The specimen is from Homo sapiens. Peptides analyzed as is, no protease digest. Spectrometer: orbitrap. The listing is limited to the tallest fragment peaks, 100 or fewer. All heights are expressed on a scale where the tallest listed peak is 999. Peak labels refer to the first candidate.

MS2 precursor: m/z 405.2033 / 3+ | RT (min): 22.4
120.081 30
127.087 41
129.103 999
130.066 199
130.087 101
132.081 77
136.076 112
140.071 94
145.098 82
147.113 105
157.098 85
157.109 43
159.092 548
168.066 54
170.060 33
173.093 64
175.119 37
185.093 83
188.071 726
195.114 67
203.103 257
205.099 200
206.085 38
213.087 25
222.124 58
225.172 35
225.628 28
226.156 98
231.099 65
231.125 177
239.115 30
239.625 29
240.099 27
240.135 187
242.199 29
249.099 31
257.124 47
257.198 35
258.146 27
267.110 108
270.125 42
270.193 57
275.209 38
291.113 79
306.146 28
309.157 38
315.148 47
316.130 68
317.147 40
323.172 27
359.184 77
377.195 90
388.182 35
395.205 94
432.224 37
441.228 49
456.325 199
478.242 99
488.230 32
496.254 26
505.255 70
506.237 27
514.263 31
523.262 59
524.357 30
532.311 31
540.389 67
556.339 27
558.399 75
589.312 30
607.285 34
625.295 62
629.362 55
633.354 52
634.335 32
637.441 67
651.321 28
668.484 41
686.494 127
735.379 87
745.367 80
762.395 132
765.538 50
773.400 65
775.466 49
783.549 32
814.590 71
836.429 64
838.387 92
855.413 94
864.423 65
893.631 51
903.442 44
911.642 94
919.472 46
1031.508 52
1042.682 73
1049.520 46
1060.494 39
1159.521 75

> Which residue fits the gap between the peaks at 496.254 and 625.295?
The separation is 129.041, consistent with glutamate (E) at residue mass 129.043.

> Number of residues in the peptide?
Its length is 9 residues.

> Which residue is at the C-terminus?
Tryptophan, written W.

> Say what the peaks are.
205.099: y1 +W; 589.312: y4 +KQQ; 855.413: y6 +HE; 231.099: b2 +TE; 496.254: b4 +KH; 625.295: b5 +E; 377.195: b6(2+) +K; 441.228: b7(2+) +Q; 505.255: b8(2+) +Q; 315.148: y2-H2O; 316.130: y2-NH3; 838.387: y6-NH3; 213.087: b2-H2O; 478.242: b4-H2O; 239.625: b4-H2O(2+); 607.285: b5-H2O; 735.379: b6-H2O; 864.423: b7-NH3; 432.224: b7-H2O(2+); 203.103: a2; 395.205: int EKH; 514.263: int EKQQ; 523.262: int HEKQ; 159.092: imm. W

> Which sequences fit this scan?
{"TEKHEKQQW": "very high"}

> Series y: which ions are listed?
y1, y4 and y6.

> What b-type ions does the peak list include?
b2, b4, b5, b6, b7 and b8.

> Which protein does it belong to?
Arf-GAP with Rho-GAP domain, ANK repeat and PH domain-containing protein 1 (ARAP1, Q96P48), residues 1366 to 1374.

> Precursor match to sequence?
The error is -0.5 ppm relative to the theoretical m/z of 405.2035.